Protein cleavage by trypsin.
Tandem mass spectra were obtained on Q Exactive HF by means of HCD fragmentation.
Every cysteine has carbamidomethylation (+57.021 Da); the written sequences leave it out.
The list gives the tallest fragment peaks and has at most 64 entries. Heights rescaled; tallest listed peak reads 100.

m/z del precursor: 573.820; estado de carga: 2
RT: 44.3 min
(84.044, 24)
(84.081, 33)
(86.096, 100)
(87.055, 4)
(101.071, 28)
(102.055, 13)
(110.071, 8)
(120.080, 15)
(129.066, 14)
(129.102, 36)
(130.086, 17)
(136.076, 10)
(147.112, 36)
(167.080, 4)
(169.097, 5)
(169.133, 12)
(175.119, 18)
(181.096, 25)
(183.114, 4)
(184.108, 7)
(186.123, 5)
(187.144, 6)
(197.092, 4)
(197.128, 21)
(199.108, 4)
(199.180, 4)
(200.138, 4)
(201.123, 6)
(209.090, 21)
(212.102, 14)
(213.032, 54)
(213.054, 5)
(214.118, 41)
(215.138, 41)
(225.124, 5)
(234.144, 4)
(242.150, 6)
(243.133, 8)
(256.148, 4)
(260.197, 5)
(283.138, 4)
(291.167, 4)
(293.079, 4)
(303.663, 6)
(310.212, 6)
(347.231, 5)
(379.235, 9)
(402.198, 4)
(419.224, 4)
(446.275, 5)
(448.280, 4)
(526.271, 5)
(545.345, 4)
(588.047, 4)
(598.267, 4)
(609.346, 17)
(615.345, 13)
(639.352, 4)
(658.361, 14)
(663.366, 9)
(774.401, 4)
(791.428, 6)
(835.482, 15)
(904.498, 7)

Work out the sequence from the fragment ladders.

From precursor m/z 573.820 and charge 2+, the neutral mass comes to 1145.625 Da.

y ladder from the C-terminus, baseline water + proton = 19.018:
y1 147.112: +128.094 = K
y2 260.197: +113.085 = L/I
y3 347.231: +87.034 = S
y4 448.280: +101.049 = T
y6 663.366: +215.086 = perhaps N + T, or Q + S (order unknown)
y7 791.428: +128.062 = Q
y8 904.498: +113.070 = L/I
Spacing between the final y ion and MH+: 242.13 = perhaps E + L/I, or K + N (order unknown)

These steps get as far as <242.13>LQ<215.086>TSLK, leaving the gaps open. Any L could be I.

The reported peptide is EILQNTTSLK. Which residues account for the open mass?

The gap of 242.13 is EI, calculated 242.127.
The gap of 215.086 is NT, calculated 215.091.
Peptide mass: 1145.629 Da (calculated).

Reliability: very high, 99%
Marked peaks: 84.044 (imm(E-H2O)), 84.081 (imm(K-NH3)), 86.096 (imm(L/I)), 87.055 (imm(N)), 101.071 (imm(Q)), 102.055 (a_1+), 129.102 (y_1-H2O+), 130.086 (y_1-NH3+), 147.112 (y_1+), 215.138 (a_2+), 225.124 (b_2-H2O+), 243.133 (b_2+), 260.197 (y_2+), 347.231 (y_3+), 448.280 (y_4+), 663.366 (y_6+), 774.401 (y_7-NH3+), 791.428 (y_7+), 904.498 (y_8+)